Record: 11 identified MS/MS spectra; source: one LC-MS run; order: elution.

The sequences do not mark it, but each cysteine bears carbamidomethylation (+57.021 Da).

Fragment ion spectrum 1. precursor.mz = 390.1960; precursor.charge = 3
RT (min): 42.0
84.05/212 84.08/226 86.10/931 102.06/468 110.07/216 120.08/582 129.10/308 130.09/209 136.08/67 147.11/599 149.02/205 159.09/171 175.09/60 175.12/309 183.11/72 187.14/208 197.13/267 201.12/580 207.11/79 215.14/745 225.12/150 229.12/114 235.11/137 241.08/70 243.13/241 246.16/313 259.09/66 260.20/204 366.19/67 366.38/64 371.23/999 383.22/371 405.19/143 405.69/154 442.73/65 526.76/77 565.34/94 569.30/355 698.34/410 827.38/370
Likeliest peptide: VELEEWHAR, probability 99%
Ions assigned: 175.12 [y1], 246.16 [y2], 383.22 [y3], 569.30 [y4], 698.34 [y5], 827.38 [y6], 229.12 [b2], 366.19 [y3-NH3], 405.19 [y6-H2O 2+], 201.12 [a2], 84.05 [E-H2O immonium], 86.10 [L/I immonium], 102.06 [E immonium], 110.07 [H immonium], 159.09 [W immonium]

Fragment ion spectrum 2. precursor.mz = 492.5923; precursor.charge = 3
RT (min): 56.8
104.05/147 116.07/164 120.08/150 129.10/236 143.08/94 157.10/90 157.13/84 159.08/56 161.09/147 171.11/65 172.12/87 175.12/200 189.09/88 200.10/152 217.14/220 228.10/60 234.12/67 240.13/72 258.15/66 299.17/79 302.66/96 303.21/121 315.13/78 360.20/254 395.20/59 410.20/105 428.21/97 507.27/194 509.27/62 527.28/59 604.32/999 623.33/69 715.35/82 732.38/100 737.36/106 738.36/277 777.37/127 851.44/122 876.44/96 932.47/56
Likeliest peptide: STGSIVAQQPFGGAR, probability 90%
Ions assigned: 175.12 [y1], 360.20 [y4], 507.27 [y5], 604.32 [y6], 302.66 [y6 2+], 732.38 [y7], 189.09 [b2], 715.35 [y7-NH3], 228.10 [b3-H2O], 315.13 [b4-H2O], 428.21 [b5-H2O], 527.28 [b6-H2O], 161.09 [a2], 159.08 [int(TG)], 171.11 [int(VA)], 200.10 [int(AQ)], 240.13 [int(GSI-H2O)], 258.15 [int(GSI)], 299.17 [int(VAQ)], 120.08 [F immonium]

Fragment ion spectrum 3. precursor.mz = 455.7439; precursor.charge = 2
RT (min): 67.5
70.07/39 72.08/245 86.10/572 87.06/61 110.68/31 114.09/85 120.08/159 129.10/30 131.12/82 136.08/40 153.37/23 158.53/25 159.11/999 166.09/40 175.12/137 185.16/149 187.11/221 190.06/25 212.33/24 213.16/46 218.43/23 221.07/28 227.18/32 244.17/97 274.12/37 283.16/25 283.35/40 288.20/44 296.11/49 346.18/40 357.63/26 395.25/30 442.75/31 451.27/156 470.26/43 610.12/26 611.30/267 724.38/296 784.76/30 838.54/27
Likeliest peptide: SVLCYLR, probability 99%
Ions assigned: 175.12 [y1], 288.20 [y2], 451.27 [y3], 611.30 [y4], 724.38 [y5], 187.11 [b2], 159.11 [a2], 185.16 [int(VL-CO)], 213.16 [int(VL)], 274.12 [int(LC)], 72.08 [V immonium], 86.10 [L/I immonium], 136.08 [Y immonium]

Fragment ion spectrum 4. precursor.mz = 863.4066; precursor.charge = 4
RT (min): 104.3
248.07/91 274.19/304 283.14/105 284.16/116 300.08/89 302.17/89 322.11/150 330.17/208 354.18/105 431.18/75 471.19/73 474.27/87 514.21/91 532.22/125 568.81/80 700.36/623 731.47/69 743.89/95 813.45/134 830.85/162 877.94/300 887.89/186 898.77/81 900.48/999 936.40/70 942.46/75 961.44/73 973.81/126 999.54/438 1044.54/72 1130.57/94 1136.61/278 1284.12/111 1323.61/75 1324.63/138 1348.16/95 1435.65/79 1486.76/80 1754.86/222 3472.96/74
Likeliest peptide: TIDSDPQGAFCFQTKPGDYSVHVSLPEAEVR, probability 90%
Ions assigned: 274.19 [y2], 474.27 [y4], 700.36 [y6], 813.45 [y7], 900.48 [y8], 999.54 [y9], 1136.61 [y10], 568.81 [y10 2+], 1754.86 [y16], 877.94 [y16 2+], 898.77 [y24 3+], 973.81 [y26 3+], 330.17 [b3], 532.22 [b5], 514.21 [b5-H2O], 302.17 [a3], 283.14 [int(PQG)], 354.18 [int(PQGA)], 431.18 [int(IDSD)]

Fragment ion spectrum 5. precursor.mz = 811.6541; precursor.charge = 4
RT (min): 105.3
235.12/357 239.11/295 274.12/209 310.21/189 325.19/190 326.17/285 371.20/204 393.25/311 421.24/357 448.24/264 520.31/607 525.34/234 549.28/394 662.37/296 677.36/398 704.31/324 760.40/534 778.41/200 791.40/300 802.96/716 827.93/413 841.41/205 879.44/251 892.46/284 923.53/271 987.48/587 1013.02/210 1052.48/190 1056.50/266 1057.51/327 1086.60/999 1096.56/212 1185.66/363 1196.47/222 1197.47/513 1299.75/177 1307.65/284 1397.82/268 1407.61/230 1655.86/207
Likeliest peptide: HTLPDLTYDYGALEPHINAEIMQLHHSK, probability 90%
Ions assigned: 371.20 [y3], 1307.65 [y11], 827.93 [y14 2+], 892.46 [y15 2+], 1013.02 [y18 2+], 239.11 [b2], 677.36 [b6], 778.41 [b7], 1056.50 [b9], 760.40 [b7-H2O], 326.17 [int(LPD)], 1057.51 [b9 isotope]
Apparently also in the isolation window: QPVLVYIPPQAELR (2+, m/z 811.97): 325.19 [b3], 923.53 [y8], 1086.60 [y9], 1185.66 [y10], 1397.82 [y12]

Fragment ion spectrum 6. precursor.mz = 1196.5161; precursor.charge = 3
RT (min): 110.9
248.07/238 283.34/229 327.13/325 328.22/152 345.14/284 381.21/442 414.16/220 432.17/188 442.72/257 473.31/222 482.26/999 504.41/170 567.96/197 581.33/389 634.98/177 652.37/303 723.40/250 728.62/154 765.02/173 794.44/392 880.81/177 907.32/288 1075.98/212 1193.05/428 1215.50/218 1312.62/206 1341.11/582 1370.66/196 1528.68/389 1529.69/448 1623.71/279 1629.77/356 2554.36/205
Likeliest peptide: DTQSCNSNPAEGEEGERVVSEEEMEAAAVTFSK, probability 90%
Ions assigned: 381.21 [y3], 482.26 [y4], 581.33 [y5], 652.37 [y6], 723.40 [y7], 794.44 [y8], 1312.62 [y12], 1528.68 [y14], 1341.11 [y25 2+], 345.14 [b3], 432.17 [b4], 907.32 [b8], 327.13 [b3-H2O], 414.16 [b4-H2O], 248.07 [int(SC)], 1529.69 [y14 isotope]

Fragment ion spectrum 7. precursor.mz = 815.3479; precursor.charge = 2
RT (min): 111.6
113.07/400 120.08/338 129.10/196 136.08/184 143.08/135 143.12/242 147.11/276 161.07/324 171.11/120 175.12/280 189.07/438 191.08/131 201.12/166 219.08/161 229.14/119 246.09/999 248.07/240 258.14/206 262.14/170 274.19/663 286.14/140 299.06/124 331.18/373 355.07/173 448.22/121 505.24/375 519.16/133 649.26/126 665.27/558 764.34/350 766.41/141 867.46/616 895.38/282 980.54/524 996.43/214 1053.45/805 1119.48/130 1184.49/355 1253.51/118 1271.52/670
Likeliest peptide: GMGLSMGTMVCGWDK, probability 99%
Ions assigned: 147.11 [y1], 262.14 [y2], 448.22 [y3], 505.24 [y4], 665.27 [y5], 764.34 [y6], 895.38 [y7], 996.43 [y8], 1053.45 [y9], 1184.49 [y10], 1271.52 [y11], 189.07 [b2], 246.09 [b3], 129.10 [y1-H2O], 1253.51 [y11-H2O], 161.07 [a2], 143.12 [int(GL-CO)], 171.11 [int(GL)], 191.08 [int(SM-CO)], 201.12 [int(LS)], 219.08 [int(SM)], 258.14 [int(GLS)], 519.16 [int(CGWD)]

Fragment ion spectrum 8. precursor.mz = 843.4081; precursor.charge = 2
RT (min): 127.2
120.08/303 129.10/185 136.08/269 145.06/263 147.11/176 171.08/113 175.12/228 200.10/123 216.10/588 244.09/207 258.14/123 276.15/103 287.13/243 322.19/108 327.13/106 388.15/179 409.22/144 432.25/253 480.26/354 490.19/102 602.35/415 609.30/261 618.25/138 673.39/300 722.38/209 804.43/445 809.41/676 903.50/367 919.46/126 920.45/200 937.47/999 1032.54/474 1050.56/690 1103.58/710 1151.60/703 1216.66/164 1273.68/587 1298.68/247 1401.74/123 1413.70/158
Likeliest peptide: GSQDFTIQSLEASFR, probability 99%
Ions assigned: 175.12 [y1], 322.19 [y2], 409.22 [y3], 480.26 [y4], 609.30 [y5], 722.38 [y6], 809.41 [y7], 937.47 [y8], 1050.56 [y9], 1151.60 [y10], 1298.68 [y11], 1413.70 [y12], 145.06 [b2], 388.15 [b4], 919.46 [y8-H2O], 920.45 [y8-NH3], 1032.54 [y9-H2O], 618.25 [b6-H2O], 216.10 [int(SQ)], 244.09 [int(QD)], 120.08 [F immonium]

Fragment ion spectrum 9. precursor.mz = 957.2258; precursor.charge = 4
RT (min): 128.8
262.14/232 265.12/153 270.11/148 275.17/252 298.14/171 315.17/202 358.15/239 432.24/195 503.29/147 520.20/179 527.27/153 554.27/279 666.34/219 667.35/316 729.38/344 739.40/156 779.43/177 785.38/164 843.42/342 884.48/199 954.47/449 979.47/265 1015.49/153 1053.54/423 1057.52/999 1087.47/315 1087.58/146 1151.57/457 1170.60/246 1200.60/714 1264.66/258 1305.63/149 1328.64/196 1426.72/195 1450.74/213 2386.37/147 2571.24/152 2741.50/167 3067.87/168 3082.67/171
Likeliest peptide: HGYPVIATDVFPESCKEVQELGAQIVDNPAEVADK, probability 90%
Ions assigned: 262.14 [y2], 432.24 [y4], 729.38 [y7], 843.42 [y8], 1057.52 [y10], 1170.60 [y11], 358.15 [b3], 554.27 [b5], 667.35 [b6], 954.47 [b9], 1053.54 [b10], 527.27 [b10 2+], 1200.60 [b11], 1015.49 [b18 2+], 1328.64 [b24 2+], 315.17 [y3-H2O], 298.14 [int(PAE)]

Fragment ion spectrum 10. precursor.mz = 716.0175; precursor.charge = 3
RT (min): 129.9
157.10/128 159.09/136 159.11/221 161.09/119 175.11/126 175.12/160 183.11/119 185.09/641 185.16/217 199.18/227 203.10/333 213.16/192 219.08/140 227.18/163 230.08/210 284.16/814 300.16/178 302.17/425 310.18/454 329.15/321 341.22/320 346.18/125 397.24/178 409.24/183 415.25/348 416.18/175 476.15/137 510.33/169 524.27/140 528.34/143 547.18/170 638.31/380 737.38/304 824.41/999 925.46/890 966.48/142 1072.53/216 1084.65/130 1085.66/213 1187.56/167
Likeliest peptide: TTVLLADMNDFTSVNDVYK, probability 99%
Ions assigned: 310.18 [y2], 409.24 [y3], 524.27 [y4], 638.31 [y5], 737.38 [y6], 824.41 [y7], 925.46 [y8], 1072.53 [y9], 1187.56 [y10], 203.10 [b2], 302.17 [b3], 415.25 [b4], 528.34 [b5], 185.09 [b2-H2O], 284.16 [b3-H2O], 397.24 [b4-H2O], 510.33 [b5-H2O], 175.11 [a2], 185.16 [int(VL-CO)], 199.18 [int(LL-CO)], 213.16 [int(VL)], 227.18 [int(LL)], 230.08 [int(ND)], 300.16 [int(LAD)], 329.15 [int(VND)], 416.18 [int(SVND)], 476.15 [int(DMND)]

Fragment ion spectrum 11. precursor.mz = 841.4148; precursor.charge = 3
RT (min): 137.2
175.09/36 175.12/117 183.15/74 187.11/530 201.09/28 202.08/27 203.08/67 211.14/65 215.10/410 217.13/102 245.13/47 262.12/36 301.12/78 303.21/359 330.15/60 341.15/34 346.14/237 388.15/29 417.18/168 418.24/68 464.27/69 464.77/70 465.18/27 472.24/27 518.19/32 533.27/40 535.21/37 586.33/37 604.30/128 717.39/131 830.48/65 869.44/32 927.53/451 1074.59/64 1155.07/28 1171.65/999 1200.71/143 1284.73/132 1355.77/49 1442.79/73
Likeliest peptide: DVMAFNSDAESALPFPIIADDKR, probability 99%
Ions assigned: 175.12 [y1], 303.21 [y2], 418.24 [y3], 533.27 [y4], 604.30 [y5], 717.39 [y6], 830.48 [y7], 927.53 [y8], 464.27 [y8 2+], 1074.59 [y9], 1171.65 [y10], 586.33 [y10 2+], 1284.73 [y11], 1355.77 [y12], 1442.79 [y13], 215.10 [b2], 346.14 [b3], 417.18 [b4], 187.11 [a2], 175.09 [int(MA-CO)], 183.15 [int(LP-CO)], 201.09 [int(AE)], 202.08 [int(NS)], 203.08 [int(MA)], 211.14 [int(LP)], 217.13 [int(PF-CO)], 245.13 [int(PF)], 262.12 [int(FN)], 388.15 [int(NSDA)], 464.77 [y8 2+ isotope]

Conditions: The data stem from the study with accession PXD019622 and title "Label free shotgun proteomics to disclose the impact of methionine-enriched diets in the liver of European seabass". The material is from Dicentrarchus labrax. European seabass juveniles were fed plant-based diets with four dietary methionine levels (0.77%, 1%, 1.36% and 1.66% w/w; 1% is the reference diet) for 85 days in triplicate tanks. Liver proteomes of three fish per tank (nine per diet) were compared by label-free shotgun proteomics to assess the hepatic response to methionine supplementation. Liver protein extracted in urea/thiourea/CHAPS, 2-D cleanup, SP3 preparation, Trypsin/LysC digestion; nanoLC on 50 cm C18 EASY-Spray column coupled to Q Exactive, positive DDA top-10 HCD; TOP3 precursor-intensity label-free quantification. Sample conditions: material: liver; time: 85 days of feeding. The digestion used trypsin. Analysis was carried out on Q Exactive.